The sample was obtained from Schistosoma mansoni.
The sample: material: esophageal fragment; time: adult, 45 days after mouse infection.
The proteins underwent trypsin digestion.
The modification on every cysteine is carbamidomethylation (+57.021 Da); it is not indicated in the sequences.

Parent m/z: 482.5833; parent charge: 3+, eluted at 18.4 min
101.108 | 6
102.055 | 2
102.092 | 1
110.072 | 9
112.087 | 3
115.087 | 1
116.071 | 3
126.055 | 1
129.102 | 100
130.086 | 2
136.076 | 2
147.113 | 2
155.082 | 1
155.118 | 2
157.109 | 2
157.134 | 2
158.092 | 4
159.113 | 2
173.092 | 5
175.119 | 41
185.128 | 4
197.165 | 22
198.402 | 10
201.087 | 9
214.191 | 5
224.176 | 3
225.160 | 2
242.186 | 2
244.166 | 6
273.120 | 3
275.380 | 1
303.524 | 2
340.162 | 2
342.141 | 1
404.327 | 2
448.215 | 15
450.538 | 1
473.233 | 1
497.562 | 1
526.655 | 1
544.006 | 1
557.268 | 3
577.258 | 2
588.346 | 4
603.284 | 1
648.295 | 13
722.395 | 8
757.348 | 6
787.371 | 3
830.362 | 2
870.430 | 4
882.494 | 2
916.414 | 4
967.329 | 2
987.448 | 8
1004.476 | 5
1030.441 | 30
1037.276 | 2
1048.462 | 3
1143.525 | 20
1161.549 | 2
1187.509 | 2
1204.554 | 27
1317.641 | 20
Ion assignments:
175.119 y1+
1204.554 y11+
1317.641 y12+
448.215 y4+
648.295 y6+
987.448 y9-NH3+
101.108 a1+
214.191 a2+
1004.476 y9+
158.092 y1-NH3+
916.414 y8-NH3+
787.371 y7-NH3+
224.176 b2-H2O+
112.087 Imm-R-NH3
273.120 y2-NH3+
577.258 y5+
102.055 Imm-E
242.186 b2+
225.160 b2-NH3+
157.109 y1-H2O+
ID: KIAEAERAEASDR (0.99)
Formula: C58H100N20O23 | Error: +0.7 ppm | Intensity explained: 37% | Bond coverage: 7 of 12 | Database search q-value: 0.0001 | Order not fixed by the main ion series: A3-E4, A5-R7, A10-D12